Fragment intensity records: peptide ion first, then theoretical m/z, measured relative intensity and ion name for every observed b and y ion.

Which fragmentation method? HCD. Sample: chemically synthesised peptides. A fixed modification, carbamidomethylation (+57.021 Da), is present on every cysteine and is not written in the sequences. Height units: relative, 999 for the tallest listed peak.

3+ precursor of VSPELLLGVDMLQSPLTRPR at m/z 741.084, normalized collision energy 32
m=175.1190 i=48 y1
m=187.1077 i=73 b2
m=272.1717 i=37 y2
m=526.2871 i=23 b5
m=534.3196 i=19 y9++
m=599.8399 i=292 y10++
m=639.3712 i=20 b6
m=657.3533 i=87 y11++
m=706.8876 i=97 y12++
m=735.3983 i=999 y13++
m=739.4573 i=20 y6
m=791.9403 i=859 y14++
m=809.4767 i=54 b8
m=826.4894 i=26 y7
m=848.4824 i=658 y15++
m=905.0244 i=701 y16++
m=954.5479 i=35 y8
m=969.5457 i=313 y17++
m=975.5400 i=12 b18++
m=1018.0721 i=400 y18++
m=1061.5881 i=73 y19++
m=1198.6725 i=15 y10
m=1469.7893 i=17 y13

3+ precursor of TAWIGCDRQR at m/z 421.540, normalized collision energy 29
m=173.0921 i=124 b2
m=175.1190 i=89 y1
m=230.1430 i=81 y3++
m=287.6564 i=6 y4++
m=303.1775 i=32 y2
m=359.1714 i=28 b3
m=396.1825 i=327 y6++
m=452.7245 i=644 y7++
m=459.2786 i=58 y3
m=545.7642 i=999 y8++
m=581.2827 i=184 y9++
m=791.3577 i=31 y6

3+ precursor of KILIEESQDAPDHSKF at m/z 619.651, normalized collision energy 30
m=166.0863 i=244 y1
m=242.1863 i=173 b2
m=259.6397 i=59 y4++
m=294.1812 i=118 y2
m=355.2704 i=217 b3
m=363.7234 i=17 b6++
m=365.6796 i=416 y6++
m=381.2133 i=154 y3
m=401.1981 i=332 y7++
m=407.2395 i=51 b7++
m=458.7116 i=26 y8++
m=468.3544 i=323 b4
m=518.2722 i=256 y4
m=522.7409 i=30 y9++
m=528.7822 i=78 b9++
m=566.2569 i=116 y10++
m=597.3970 i=194 b5
m=630.7782 i=51 y11++
m=633.2991 i=102 y5
m=695.2995 i=154 y12++
m=726.4396 i=274 b6
m=730.3519 i=999 y6
m=751.8416 i=180 y13++
m=782.3861 i=20 b14++
m=801.3890 i=310 y7
m=808.3835 i=304 y14++
m=813.4716 i=133 b7
m=846.4336 i=64 b15++
m=864.9256 i=68 y15++
m=916.4159 i=363 y8
m=941.5302 i=65 b8
m=1044.4745 i=32 y9
m=1056.5571 i=263 b9
m=1127.5942 i=64 b10
m=1131.5065 i=107 y10
m=1260.5491 i=52 y11
m=1389.5917 i=39 y12

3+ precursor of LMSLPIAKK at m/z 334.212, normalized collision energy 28
m=147.1128 i=226 y1
m=173.6261 i=4 y3++
m=245.1318 i=79 b2
m=275.2078 i=163 y2
m=278.6945 i=473 y5++
m=332.1638 i=100 b3
m=335.2365 i=36 y6++
m=346.2449 i=375 y3
m=378.7525 i=13 y7++
m=444.2728 i=31 y8++
m=445.2479 i=23 b4
m=459.3289 i=181 y4
m=542.3007 i=5 b5
m=556.3817 i=999 y5
m=669.4658 i=95 y6
m=756.4978 i=186 y7

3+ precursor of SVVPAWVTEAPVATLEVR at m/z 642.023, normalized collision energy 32
m=175.1190 i=87 y1
m=187.1077 i=999 b2
m=274.1874 i=142 y2
m=286.1761 i=133 b3
m=309.1845 i=15 y5++
m=403.2299 i=59 y3
m=442.7636 i=199 y8++
m=516.3140 i=89 y4
m=617.3617 i=197 y5
m=688.3988 i=316 y6
m=787.4672 i=116 y7
m=819.9461 i=67 y15++
m=840.4614 i=35 b8
m=869.4803 i=27 y16++
m=884.5200 i=511 y8
m=955.5571 i=269 y9
m=1084.5997 i=41 y10
m=1185.6473 i=120 y11
m=1284.7158 i=104 y12
m=1541.8323 i=15 y14

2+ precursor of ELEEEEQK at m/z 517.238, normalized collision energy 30
m=147.1128 i=494 y1
m=243.1339 i=264 b2
m=275.1714 i=271 y2
m=372.1765 i=31 b3
m=404.2140 i=258 y3
m=533.2566 i=588 y4
m=630.2617 i=33 b5
m=662.2991 i=856 y5
m=791.3417 i=999 y6
m=904.4258 i=93 y7

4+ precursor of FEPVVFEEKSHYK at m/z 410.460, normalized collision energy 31
m=147.1128 i=999 y1
m=277.1183 i=431 b2
m=310.1761 i=158 y2
m=331.6847 i=33 y5++
m=356.5101 i=51 y8+++
m=374.1711 i=113 b3
m=396.2060 i=56 y6++
m=447.2350 i=65 y3
m=454.9066 i=110 y11+++
m=460.7273 i=51 y7++
m=473.2395 i=136 b4
m=534.2615 i=534 y8++
m=534.2671 i=534 y4
m=572.3079 i=105 b5
m=583.7957 i=154 y9++
m=633.3299 i=81 y10++
m=662.3621 i=91 y5
m=791.4046 i=126 y6
m=920.4472 i=73 y7
m=1067.5156 i=55 y8

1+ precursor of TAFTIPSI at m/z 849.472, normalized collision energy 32
m=132.1019 i=10 y1
m=173.0921 i=286 b2
m=219.1339 i=114 y2
m=316.1867 i=999 y3
m=320.1605 i=371 b3
m=421.2082 i=600 b4
m=429.2708 i=78 y4
m=534.2922 i=81 b5

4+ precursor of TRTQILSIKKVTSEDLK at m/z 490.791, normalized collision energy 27
m=147.1128 i=149 y1
m=244.1348 i=94 b4++
m=260.1969 i=519 y2
m=300.6768 i=84 b5++
m=357.2189 i=100 b6++
m=375.2238 i=12 y3
m=400.7349 i=30 b7++
m=416.5784 i=39 y11+++
m=454.2730 i=127 y12+++
m=460.2584 i=27 y8++
m=487.2623 i=757 b4
m=491.9677 i=185 y13+++
m=504.2664 i=57 y4
m=524.3058 i=137 y9++
m=529.3139 i=19 b14+++
m=567.6562 i=999 b15+++
m=580.8479 i=46 y10++
m=591.2985 i=36 y5
m=600.3464 i=420 b5
m=605.3509 i=92 b16+++
m=624.3639 i=651 y11++
m=680.9059 i=278 y12++
m=692.3461 i=43 y6
m=713.4304 i=35 b6
m=737.4480 i=46 y13++
m=791.4146 i=35 y7
m=850.9807 i=21 b15++
m=919.5095 i=30 y8

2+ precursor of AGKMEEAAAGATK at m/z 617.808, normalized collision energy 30
m=129.0659 i=38 b2
m=147.1128 i=153 y1
m=248.1605 i=206 y2
m=257.1608 i=319 b3
m=319.1976 i=65 y3
m=376.2191 i=179 y4
m=388.2013 i=389 b4
m=447.2562 i=191 y5
m=458.7133 i=30 b10++
m=517.2439 i=170 b5
m=518.2933 i=155 y6
m=553.7792 i=475 y11++
m=582.2899 i=246 y12++
m=589.3304 i=342 y7
m=646.2865 i=111 b6
m=717.3236 i=59 b7
m=718.3730 i=355 y8
m=788.3607 i=65 b8
m=847.4156 i=798 y9
m=859.3978 i=70 b9
m=916.4193 i=48 b10
m=978.4561 i=999 y10
m=987.4564 i=60 b11
m=1088.5040 i=47 b12
m=1106.5510 i=42 y11